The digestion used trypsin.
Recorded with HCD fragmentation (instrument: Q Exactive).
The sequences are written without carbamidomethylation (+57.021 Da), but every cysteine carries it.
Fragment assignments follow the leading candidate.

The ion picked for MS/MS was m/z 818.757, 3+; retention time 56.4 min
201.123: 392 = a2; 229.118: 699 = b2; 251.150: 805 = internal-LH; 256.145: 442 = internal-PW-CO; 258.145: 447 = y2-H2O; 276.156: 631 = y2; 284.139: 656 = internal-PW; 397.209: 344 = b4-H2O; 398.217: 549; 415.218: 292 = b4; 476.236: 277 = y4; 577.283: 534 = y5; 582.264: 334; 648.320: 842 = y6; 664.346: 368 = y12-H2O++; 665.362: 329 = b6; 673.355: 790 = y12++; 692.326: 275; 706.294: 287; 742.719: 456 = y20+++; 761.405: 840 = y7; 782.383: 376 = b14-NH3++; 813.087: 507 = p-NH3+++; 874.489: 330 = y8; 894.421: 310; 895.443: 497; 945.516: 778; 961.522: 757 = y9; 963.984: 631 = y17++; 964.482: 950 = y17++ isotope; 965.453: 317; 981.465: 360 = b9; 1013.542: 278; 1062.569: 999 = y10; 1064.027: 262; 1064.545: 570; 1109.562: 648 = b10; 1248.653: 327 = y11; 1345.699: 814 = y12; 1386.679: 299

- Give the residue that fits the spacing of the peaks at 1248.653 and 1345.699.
  The step is 97.046; proline (P) has residue mass 97.053 and matches it.

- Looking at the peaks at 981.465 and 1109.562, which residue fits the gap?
  The spacing comes out at 128.097. That corresponds to lysine (K), residue mass 128.095.

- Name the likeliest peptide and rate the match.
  {"LDVSLHDNSKPWTSLLATAEEK": "firm, 99%"}